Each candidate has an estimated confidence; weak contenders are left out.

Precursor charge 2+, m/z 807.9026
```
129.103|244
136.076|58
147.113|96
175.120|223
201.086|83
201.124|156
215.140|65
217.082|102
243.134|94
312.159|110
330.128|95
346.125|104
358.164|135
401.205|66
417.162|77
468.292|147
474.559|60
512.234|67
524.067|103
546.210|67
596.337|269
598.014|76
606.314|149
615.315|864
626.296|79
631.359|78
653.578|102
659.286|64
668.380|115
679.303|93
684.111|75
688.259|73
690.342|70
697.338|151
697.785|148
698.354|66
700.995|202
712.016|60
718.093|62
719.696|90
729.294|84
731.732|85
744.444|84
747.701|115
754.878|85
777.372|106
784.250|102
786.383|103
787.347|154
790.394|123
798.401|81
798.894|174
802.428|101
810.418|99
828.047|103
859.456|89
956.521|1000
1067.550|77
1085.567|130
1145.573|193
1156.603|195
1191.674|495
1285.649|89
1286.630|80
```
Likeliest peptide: LSEEAEPDIYHAIK
Conf.: 0.99
PTMs: none
Formula: C72H111N17O25
Monoisotopic mass: 1613.7937 Da
Cleavages seen: 9 of 13
Fragment ions:
```
129.103|244 = y(1)-H2O
136.076|58 = imm Y
147.113|96 = y(1)
175.120|223 = ?
201.086|83 = ?
201.124|156 = b(2)
215.140|65 = ?
217.082|102 = ?
243.134|94 = ?
312.159|110 = b(3)-H2O
330.128|95 = internal EEA
346.125|104 = internal SEE
358.164|135 = ?
401.205|66 = ?
417.162|77 = internal SEEA
468.292|147 = y(4)
474.559|60 = ?
512.234|67 = b(5)-H2O
524.067|103 = ?
546.210|67 = ?
596.337|269 = ?
598.014|76 = ?
606.314|149 = ?
615.315|864 = ?
626.296|79 = internal PDIYH
631.359|78 = y(5)
653.578|102 = ?
659.286|64 = b(6)
668.380|115 = ?
679.303|93 = ?
684.111|75 = ?
688.259|73 = ?
690.342|70 = ?
697.338|151 = ?
697.785|148 = ?
698.354|66 = ?
700.995|202 = ?
712.016|60 = ?
718.093|62 = ?
719.696|90 = ?
729.294|84 = ?
731.732|85 = ?
744.444|84 = y(6)
747.701|115 = ?
754.878|85 = ?
777.372|106 = ?
784.250|102 = ?
786.383|103 = ?
787.347|154 = ?
790.394|123 = ?
798.401|81 = ?
798.894|174 = precursor-H2O++
802.428|101 = ?
810.418|99 = ?
828.047|103 = ?
859.456|89 = ?
956.521|1000 = y(8)
1067.550|77 = y(9)-H2O
1085.567|130 = y(9)
1145.573|193 = ?
1156.603|195 = y(10)
1191.674|495 = ?
1285.649|89 = y(11)
1286.630|80 = ?
```

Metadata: Proteins were digested with trypsin. Mass spectrometer LTQ Orbitrap Elite, fragmentation HCD.